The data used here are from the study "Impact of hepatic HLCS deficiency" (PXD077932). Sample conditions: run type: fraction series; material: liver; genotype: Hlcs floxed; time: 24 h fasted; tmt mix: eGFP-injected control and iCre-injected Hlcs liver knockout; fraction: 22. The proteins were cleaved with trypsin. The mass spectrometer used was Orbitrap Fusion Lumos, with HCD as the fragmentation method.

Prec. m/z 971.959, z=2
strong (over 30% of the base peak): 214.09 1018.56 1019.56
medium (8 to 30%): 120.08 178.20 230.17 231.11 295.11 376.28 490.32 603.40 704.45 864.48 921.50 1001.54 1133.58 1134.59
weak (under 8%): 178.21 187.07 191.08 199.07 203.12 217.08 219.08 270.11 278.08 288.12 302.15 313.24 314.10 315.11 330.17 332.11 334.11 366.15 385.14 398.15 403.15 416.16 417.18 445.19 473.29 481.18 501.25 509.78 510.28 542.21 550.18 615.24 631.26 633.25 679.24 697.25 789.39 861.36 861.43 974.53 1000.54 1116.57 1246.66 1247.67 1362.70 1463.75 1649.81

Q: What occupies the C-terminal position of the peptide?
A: K (lysine).

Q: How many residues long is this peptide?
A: The peptide is 15 residues long.

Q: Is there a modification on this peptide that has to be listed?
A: Yes. Modification entry: oxidation on M2, carbamidomethylation on C11 and a TMT 6/10/11-plex tag on K15.

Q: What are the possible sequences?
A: FM(+15.99)ADTDLDPGC(+57.02)TLNK(+229.16)
Assignment confidence: near certain, 99%

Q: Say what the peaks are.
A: 120.08 -> Imm-F | 187.07 -> int. AD | 191.08 -> int. M(+15.99)A-CO | 199.07 -> int. DT-H2O | 217.08 -> int. DT | 219.08 -> int. M(+15.99)A | 230.17 -> tag ion | 231.11 -> b2-CH4SO | 270.11 -> int. DPG | 288.12 -> int. ADT | 295.11 -> b2 | 302.15 -> b3-CH4SO | 314.10 -> int. DTD-H2O | 315.11 -> int. PGC(+57.02) | 330.17 -> int. TDL | 332.11 -> int. DTD | 334.11 -> int. M(+15.99)AD | 366.15 -> b3 | 376.28 -> y1 | 403.15 -> int. ADTD | 416.16 -> int. PGC(+57.02)T | 417.18 -> b4-CH4SO | 445.19 -> int. DTDL | 473.29 -> y2-NH3 | 481.18 -> b4 | 490.32 -> y2 | 509.78 -> y7(2+) | 510.28 -> y7(2+) 13C | 603.40 -> y3 | 633.25 -> b6-CH4SO | 679.24 -> b6-H2O | 697.25 -> b6 | 704.45 -> y4 | 789.39 -> y12(2+) | 861.36 -> b8-CH4SO | 864.48 -> y5 | 921.50 -> y6 | 1000.54 -> y7-H2O | 1001.54 -> y7-NH3 | 1018.56 -> y7 | 1019.56 -> y7 13C | 1133.58 -> y8 | 1134.59 -> y8 13C | 1246.66 -> y9